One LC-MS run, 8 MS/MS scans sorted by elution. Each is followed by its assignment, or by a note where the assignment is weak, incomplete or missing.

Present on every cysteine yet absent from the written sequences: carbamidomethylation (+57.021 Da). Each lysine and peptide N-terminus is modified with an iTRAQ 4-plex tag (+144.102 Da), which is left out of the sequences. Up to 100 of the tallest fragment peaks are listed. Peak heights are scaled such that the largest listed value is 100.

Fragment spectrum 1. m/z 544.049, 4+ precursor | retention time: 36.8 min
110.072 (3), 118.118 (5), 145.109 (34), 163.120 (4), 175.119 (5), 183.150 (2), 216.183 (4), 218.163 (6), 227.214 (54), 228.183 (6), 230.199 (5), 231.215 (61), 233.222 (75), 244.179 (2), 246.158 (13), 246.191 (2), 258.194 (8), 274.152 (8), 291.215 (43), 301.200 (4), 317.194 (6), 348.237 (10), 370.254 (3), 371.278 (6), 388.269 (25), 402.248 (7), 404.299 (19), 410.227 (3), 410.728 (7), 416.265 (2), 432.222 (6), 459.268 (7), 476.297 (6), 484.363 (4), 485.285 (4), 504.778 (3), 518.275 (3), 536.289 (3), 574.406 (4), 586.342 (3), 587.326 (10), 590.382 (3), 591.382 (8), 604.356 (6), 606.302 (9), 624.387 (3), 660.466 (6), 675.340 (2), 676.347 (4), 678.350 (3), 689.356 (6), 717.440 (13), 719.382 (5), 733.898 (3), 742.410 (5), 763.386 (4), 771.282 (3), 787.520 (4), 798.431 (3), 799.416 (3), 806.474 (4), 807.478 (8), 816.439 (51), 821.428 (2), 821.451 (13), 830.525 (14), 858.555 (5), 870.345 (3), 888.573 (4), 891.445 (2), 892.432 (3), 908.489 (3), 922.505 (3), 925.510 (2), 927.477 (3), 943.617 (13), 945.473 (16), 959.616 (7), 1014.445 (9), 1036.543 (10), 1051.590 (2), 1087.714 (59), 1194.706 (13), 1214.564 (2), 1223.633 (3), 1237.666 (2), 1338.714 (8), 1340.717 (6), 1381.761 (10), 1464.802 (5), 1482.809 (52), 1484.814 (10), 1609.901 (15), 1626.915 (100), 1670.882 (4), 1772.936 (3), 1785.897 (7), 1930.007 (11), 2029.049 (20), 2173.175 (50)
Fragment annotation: 291.215 is y(1), 388.269 is y(2), 660.466 is y(3), 888.573 is y(5), 959.616 is y(6), 1484.814 is y(11), 1670.882 is y(13), 1930.007 is y(16), 244.179 is b(1), 402.248 is b(3), 689.356 is b(6), 1014.445 is b(9), 1214.564 is b(11), 1785.897 is b(15), 370.254 is y(2)-H2O, 733.898 is y(11)-H2O^2, 485.285 is b(4)-H2O, 216.183 is a(1), 2173.175 is precursor, 145.109 is whole tag
Best hit: VSATADSTDTVAVEKPK, carrying a sodium ion in place of a proton (+21.982 Da) at an undetermined site
Certainty: tentative, 40%
Lower-ranked matches: none of these, tentative, 60%

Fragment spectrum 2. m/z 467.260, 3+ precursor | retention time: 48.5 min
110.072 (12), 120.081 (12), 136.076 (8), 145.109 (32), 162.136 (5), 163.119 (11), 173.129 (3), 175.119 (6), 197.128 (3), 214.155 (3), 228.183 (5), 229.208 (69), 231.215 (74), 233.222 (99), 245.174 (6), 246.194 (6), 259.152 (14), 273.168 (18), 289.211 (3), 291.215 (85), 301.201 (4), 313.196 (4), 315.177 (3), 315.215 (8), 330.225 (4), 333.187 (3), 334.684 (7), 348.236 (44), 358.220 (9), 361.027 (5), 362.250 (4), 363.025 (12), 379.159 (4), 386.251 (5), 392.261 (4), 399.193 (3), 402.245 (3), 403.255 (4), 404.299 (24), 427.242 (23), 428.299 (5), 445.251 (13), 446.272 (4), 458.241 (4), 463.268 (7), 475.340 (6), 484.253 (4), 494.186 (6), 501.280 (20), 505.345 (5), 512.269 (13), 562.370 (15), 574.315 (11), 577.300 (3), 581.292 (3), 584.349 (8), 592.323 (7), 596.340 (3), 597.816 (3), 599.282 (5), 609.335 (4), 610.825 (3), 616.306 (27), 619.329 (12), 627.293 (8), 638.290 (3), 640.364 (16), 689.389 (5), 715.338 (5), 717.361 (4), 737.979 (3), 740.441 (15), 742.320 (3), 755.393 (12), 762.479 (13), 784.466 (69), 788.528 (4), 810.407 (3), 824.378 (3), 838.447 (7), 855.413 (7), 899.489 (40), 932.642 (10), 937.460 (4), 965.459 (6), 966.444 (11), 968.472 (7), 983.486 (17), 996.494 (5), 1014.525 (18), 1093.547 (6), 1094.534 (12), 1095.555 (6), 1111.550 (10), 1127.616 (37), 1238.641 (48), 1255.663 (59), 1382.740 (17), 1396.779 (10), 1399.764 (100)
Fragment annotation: 291.215 is y(1), 404.299 is y(2), 475.340 is y(3), 562.370 is y(4), 762.479 is y(6), 899.489 is y(7), 1014.525 is y(8), 1127.616 is y(9), 273.168 is b(1), 386.251 is b(2), 501.280 is b(3), 638.290 is b(4), 996.494 is y(8)-H2O, 484.253 is b(3)-NH3, 245.174 is a(1), 1399.764 is precursor, 145.109 is whole tag
Best hit: QLDDTVSAIK, carrying a sodium ion in place of a proton (+21.982 Da) at an undetermined site
Certainty: good, 90%

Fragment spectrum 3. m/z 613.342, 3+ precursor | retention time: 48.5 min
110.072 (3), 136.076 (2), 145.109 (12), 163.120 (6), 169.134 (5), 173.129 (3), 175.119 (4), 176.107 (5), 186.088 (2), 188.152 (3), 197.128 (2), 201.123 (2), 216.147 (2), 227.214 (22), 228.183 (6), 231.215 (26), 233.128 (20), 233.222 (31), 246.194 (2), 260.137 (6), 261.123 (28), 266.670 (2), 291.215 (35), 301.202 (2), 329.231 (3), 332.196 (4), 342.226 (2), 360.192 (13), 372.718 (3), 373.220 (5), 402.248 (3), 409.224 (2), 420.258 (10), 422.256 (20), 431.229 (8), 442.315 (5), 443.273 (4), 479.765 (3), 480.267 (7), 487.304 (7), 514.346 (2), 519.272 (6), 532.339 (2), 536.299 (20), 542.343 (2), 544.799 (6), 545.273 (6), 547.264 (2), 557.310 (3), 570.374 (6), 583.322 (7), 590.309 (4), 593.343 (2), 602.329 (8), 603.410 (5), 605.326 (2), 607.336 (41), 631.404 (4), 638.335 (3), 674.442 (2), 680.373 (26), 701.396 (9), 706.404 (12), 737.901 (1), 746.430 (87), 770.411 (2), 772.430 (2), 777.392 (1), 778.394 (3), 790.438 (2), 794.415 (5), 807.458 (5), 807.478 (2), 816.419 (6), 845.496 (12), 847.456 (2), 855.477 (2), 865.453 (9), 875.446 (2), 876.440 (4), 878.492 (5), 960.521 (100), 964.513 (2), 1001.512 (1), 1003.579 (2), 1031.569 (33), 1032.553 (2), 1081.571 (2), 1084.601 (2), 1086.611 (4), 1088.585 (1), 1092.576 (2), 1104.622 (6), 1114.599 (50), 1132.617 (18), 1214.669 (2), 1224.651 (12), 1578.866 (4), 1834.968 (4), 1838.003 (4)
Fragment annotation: 291.215 is y(1), 422.256 is y(2), 536.299 is y(3), 607.336 is y(4), 706.404 is y(5), 807.458 is y(6), 878.492 is y(7), 1092.576 is y(9), 1578.866 is y(12), 260.137 is b(1), 532.339 is b(2), 266.670 is b(2)^2, 631.404 is b(3), 746.430 is b(4), 845.496 is b(5), 960.521 is b(6), 1031.569 is b(7), 1132.617 is b(8), 519.272 is y(3)-NH3, 590.309 is y(4)-NH3, 431.229 is y(7)-NH3^2, 1114.599 is b(8)-H2O, 1214.669 is b(9)-NH3, 603.410 is a(3), 1104.622 is a(8), 1838.003 is precursor, 173.129 is int. TV-CO, 186.088 is int. AN, 201.123 is int. TV, 487.304 is int. KVD, 145.109 is whole tag
Best hit: N(deam)KVDVDATVANMK
Certainty: firm, 99%

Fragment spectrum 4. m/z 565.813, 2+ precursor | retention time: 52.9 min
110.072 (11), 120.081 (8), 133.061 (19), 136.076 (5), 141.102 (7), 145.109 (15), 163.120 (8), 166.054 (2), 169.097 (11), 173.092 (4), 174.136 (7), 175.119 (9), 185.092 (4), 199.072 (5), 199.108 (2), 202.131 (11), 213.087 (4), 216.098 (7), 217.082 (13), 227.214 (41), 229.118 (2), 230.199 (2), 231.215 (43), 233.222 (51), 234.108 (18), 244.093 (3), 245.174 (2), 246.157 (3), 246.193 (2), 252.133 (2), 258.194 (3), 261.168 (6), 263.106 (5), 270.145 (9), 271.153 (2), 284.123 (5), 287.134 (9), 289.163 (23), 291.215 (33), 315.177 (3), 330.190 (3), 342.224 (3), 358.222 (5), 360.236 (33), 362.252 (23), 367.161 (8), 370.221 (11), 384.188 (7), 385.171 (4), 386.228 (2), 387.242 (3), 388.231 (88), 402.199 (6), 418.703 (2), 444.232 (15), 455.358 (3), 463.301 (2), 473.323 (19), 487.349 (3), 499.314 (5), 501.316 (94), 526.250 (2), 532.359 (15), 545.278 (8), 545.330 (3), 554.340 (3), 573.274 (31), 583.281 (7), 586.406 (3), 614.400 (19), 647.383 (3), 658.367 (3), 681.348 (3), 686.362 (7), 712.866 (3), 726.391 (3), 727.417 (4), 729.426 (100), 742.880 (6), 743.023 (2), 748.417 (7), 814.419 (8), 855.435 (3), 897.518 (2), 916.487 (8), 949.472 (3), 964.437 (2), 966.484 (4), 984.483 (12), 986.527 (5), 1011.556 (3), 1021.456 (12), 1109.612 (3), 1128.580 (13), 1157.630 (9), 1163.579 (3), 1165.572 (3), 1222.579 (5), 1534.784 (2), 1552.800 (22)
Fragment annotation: 133.061 is y(1), 234.108 is y(2), 402.199 is y(4), 202.131 is b(1), 289.163 is b(2), 388.231 is b(3), 501.316 is b(4), 614.400 is b(5), 729.426 is b(6), 897.518 is b(8), 216.098 is y(2)-H2O, 217.082 is y(2)-NH3, 287.134 is y(3)-H2O, 384.188 is y(4)-H2O, 385.171 is y(4)-NH3, 271.153 is b(2)-H2O, 370.221 is b(3)-H2O, 174.136 is a(1), 261.168 is a(2), 360.236 is a(3), 473.323 is a(4), 586.406 is a(5), 141.102 is int. PA-CO, 169.097 is int. PA, 173.092 is int. AT, 185.092 is int. DP-CO, 213.087 is int. DP, 229.118 is int. ID, 252.133 is int. PAT-H2O, 270.145 is int. PAT, 284.123 is int. DPA, 145.109 is whole tag
Best hit: GSVLIDPATN
Certainty: firm, 99%

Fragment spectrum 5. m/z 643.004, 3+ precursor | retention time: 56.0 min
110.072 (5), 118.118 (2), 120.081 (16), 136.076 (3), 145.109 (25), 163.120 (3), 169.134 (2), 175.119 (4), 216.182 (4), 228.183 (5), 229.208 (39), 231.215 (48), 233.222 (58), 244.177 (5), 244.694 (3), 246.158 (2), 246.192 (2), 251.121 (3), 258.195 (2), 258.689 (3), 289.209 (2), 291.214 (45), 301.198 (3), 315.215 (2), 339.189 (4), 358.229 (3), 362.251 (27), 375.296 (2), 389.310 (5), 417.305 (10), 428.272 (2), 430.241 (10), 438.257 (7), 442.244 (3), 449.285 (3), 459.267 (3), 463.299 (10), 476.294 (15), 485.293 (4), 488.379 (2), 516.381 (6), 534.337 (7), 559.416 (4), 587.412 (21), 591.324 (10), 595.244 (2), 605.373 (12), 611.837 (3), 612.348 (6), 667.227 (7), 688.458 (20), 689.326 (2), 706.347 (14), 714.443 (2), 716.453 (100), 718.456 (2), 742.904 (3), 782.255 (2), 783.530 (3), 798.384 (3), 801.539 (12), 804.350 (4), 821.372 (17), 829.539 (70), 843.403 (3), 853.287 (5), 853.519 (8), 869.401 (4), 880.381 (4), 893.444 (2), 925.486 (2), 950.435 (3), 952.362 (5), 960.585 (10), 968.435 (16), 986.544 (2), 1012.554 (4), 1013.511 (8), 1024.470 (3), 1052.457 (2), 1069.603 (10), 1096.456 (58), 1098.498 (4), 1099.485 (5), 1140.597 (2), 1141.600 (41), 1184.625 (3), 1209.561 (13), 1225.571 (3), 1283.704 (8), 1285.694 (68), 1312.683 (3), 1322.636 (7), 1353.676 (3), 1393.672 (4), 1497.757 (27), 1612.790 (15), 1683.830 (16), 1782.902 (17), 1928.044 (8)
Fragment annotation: nothing assigned
Best hit: no reliable match

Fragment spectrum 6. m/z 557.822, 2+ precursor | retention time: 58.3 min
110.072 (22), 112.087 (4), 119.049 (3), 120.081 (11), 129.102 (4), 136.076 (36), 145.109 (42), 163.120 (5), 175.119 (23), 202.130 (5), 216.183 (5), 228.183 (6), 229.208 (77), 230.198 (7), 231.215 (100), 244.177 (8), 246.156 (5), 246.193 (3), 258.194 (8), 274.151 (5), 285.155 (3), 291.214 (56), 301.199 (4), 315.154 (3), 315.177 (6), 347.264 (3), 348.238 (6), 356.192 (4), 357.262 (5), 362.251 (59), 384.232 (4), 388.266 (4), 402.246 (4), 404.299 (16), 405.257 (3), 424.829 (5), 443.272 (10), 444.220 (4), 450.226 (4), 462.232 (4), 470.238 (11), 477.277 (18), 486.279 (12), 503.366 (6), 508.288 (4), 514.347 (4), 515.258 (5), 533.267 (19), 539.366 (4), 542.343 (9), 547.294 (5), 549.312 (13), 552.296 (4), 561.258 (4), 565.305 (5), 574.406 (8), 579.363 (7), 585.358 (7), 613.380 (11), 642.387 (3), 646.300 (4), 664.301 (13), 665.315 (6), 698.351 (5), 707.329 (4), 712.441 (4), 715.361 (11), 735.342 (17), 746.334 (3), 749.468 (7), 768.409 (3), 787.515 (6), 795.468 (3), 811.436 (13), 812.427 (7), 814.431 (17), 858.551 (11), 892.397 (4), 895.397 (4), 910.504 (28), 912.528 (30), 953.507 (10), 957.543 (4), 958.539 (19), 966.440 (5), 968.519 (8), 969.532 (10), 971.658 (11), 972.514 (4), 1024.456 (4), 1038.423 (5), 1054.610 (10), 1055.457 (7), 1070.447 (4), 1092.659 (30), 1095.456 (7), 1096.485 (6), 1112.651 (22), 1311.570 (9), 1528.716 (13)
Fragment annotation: nothing assigned
Best hit: no peptide assigned

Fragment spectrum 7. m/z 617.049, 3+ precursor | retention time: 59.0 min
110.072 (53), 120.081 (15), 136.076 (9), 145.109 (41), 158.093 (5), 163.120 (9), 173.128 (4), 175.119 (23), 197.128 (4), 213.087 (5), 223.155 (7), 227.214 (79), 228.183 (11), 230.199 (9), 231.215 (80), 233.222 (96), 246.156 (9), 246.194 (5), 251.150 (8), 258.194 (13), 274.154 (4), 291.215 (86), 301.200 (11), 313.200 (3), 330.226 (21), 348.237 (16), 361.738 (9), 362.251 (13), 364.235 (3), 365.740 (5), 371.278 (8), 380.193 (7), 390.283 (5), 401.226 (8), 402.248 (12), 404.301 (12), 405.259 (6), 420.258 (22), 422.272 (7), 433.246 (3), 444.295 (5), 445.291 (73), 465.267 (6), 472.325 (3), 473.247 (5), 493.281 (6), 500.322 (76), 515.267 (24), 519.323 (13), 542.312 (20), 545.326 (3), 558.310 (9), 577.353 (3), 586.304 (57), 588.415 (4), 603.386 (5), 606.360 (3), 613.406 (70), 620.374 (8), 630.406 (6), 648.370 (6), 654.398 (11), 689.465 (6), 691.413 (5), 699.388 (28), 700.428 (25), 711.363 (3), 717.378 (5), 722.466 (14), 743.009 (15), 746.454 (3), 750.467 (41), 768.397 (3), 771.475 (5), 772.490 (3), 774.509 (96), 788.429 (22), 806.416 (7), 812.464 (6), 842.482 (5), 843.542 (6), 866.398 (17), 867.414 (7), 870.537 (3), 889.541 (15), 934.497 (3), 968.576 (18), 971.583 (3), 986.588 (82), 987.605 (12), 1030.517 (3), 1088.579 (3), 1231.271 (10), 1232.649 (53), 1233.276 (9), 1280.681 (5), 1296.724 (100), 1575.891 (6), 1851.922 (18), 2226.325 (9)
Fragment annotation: 291.215 is y(1), 348.237 is y(2), 445.291 is y(3), 774.509 is y(5), 889.541 is y(6), 986.588 is y(7), 258.194 is b(1), 371.278 is b(2), 500.322 is b(3), 613.406 is b(4), 750.467 is b(5), 330.226 is y(2)-H2O, 558.310 is b(9)-NH3^2, 230.199 is a(1), 472.325 is a(3), 722.466 is a(5), 364.235 is int. LHI, 380.193 is int. ELH, 493.281 is int. LELH, 110.072 is imm H, 145.109 is whole tag
Best hit: LLELHIPN(deam)GKPGK
Certainty: good, 90%

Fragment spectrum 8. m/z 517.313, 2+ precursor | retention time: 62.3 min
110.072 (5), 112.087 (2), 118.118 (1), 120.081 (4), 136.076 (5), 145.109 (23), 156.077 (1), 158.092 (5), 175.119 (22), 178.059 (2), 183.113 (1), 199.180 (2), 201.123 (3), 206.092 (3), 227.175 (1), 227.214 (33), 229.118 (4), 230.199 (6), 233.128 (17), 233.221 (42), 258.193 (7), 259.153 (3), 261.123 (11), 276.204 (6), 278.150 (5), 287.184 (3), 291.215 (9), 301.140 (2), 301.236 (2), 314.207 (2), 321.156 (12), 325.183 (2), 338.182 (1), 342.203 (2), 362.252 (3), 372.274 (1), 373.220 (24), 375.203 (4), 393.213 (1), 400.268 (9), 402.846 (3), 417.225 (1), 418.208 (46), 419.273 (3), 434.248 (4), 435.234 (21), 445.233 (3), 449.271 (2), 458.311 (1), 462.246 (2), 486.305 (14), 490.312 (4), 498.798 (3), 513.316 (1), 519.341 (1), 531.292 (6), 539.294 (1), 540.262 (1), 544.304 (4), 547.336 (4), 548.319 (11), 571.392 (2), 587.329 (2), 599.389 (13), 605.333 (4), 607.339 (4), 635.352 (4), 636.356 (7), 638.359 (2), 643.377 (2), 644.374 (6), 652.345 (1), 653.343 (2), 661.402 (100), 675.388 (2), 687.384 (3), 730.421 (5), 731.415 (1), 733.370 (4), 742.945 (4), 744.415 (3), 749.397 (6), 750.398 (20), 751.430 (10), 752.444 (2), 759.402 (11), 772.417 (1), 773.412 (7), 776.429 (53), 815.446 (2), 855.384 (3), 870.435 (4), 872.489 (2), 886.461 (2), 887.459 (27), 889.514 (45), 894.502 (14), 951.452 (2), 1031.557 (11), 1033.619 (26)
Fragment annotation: 175.119 is y(1), 338.182 is y(2), 435.234 is y(3), 548.319 is y(4), 661.402 is y(5), 776.429 is y(6), 258.193 is b(1), 373.220 is b(2), 486.305 is b(3), 599.389 is b(4), 158.092 is y(1)-NH3, 321.156 is y(2)-NH3, 417.225 is y(3)-H2O, 418.208 is y(3)-NH3, 531.292 is y(4)-NH3, 644.374 is y(5)-NH3, 759.402 is y(6)-NH3, 230.199 is a(1), 458.311 is a(3), 571.392 is a(4), 1033.619 is precursor, 199.180 is int. LL-CO, 201.123 is int. N(deam)L-CO, 227.175 is int. LL, 229.118 is int. N(deam)L, 233.128 is int. PY-CO, 261.123 is int. PY, 342.203 is int. N(deam)LL, 112.087 is imm R-NH3, 136.076 is imm Y, 145.109 is whole tag
Best hit: IN(deam)LLPYR
Certainty: firm, 99%

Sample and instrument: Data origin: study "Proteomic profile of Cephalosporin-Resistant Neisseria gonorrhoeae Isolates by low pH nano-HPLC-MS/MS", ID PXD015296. Source species: Neisseria gonorrhoeae. The study compares the whole-cell proteomes of three extended-spectrum cephalosporin-resistant Neisseria gonorrhoeae clinical isolates with the susceptible reference strain ATCC 49226 to explore resistance mechanisms. All four strains were labelled with iTRAQ 4plex, mixed, and fractionated by high-pH reversed-phase chromatography before low-pH nano-LC-MS/MS. Recorded for this sample: material: cells; medium: GC agar; time: 20 h growth; extract: whole-cell lysate, tryptic peptides; itraq channels: reference strain ATCC 49226 (114) and three cephalosporin-resistant clinical isolates (115, 116, 117). Proteolytic enzyme: trypsin. Instrument of acquisition: Q Exactive.